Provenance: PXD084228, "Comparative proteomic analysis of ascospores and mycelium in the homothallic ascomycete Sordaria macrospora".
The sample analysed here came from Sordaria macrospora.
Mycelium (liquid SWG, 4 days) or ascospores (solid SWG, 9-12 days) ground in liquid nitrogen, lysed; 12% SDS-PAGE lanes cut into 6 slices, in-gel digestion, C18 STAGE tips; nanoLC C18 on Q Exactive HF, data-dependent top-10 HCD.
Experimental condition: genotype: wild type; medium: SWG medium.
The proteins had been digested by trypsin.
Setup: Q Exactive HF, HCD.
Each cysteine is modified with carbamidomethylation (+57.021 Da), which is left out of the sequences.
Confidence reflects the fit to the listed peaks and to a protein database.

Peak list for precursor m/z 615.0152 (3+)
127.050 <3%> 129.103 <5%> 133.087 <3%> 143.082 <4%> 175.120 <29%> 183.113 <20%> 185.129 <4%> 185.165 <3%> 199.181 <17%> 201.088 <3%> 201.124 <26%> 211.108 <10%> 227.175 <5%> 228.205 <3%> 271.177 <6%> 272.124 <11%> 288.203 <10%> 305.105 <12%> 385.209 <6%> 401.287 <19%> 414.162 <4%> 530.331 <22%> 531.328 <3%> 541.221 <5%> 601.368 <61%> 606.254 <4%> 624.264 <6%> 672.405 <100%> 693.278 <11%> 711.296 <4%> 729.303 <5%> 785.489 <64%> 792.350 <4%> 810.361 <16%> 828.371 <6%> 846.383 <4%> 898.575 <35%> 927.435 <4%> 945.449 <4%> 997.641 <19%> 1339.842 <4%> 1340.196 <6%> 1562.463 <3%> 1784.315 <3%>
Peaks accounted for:
mz,ion
175.120,y1+
288.203,y2+
401.287,y3+
530.331,y4+
601.368,y5+
672.405,y6+
785.489,y7+
898.575,y8+
997.641,y9+
846.383,b9+
945.449,b10+
271.177,y2-NH3+
211.108,b2-H2O+
541.221,b6-H2O+
729.303,b8-H2O+
828.371,b9-H2O+
927.435,b10-H2O+
201.124,a2+
143.082,int. AA
185.129,int. IA
199.181,int. LI-CO
201.088,int. AE
227.175,int. LI
272.124,int. VGD
385.209,int. IAAE
Proposed sequence: EVGDGTTSVVLIAAELLR
Est. probability: 0.99
Could also be: none close
Mods: none; Calculated mass: 1842.0098 Da; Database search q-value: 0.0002; Protein: T-complex protein 1 subunit alpha (SMACR_01159, A0A8S8ZE46); Taxon: Sordaria macrospora; Precursor neutral mass: 1842.024 Da; Stretches of unproven order: E1-V9